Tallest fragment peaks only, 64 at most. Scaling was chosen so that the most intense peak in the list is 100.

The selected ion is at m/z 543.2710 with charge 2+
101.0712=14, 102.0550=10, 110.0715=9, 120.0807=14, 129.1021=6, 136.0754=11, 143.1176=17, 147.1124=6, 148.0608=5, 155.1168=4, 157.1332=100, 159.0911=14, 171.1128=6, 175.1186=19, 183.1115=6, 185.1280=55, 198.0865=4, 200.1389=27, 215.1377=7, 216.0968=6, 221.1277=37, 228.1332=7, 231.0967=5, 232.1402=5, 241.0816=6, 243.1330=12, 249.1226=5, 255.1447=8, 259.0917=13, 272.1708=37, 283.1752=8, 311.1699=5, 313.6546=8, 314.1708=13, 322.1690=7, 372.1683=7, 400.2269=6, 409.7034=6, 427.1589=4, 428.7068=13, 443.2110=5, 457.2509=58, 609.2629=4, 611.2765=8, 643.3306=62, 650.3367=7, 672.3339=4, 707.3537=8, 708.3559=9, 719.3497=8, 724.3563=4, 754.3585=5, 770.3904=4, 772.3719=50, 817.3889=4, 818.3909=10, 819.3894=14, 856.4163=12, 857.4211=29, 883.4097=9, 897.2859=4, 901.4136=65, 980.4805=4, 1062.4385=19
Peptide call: ALEEWGQPR (99%)
Mods: none
Formula: C48H72N14O15
Precursor error: -2.5 ppm
Share of listed intensity explained: 63%
From protein: Chalcone synthase (AXG93_2964s1180, A0A176VKK6)
Precursor neutral mass: 1084.527 Da
Order not shown by the fragments: A1-L2
Fragment ions:
157.1332 → a_2+
901.4136 → y_7+
643.3306 → y_5+
457.2509 → y_4+
185.1280 → b_2+
772.3719 → y_6+
272.1708 → y_2+
175.1186 → y_1+
101.0712 → Q immonium
159.0911 → W immonium
259.0917 → int EE
314.1708 → b_3+
243.1330 → int LE
102.0550 → E immonium
883.4097 → y_7-H2O+
611.2765 → b_5-H2O+
255.1447 → y_2-NH3+
313.6546 → y_5-NH3++
372.1683 → int WGQ
215.1377 → int LE-CO
322.1690 → y_5++
241.0816 → int EE-H2O
400.2269 → y_3+
231.0967 → int EE-CO
754.3585 → y_6-H2O+
443.2110 → b_4+

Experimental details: The sample originates from Marchantia polymorpha. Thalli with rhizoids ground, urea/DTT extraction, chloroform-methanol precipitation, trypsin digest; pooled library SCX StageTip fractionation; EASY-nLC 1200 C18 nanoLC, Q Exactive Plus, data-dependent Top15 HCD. Sample details: run type: fraction series; material: thallus with rhizoids; pooled conditions: Tak-1, Tak-2, Mpfer-1, Mpmri-1; extract: strong cation exchange fractionation; fraction: SCX fraction 7. Digestion was done with trypsin. Note that the data were acquired on Q Exactive Plus with HCD fragmentation.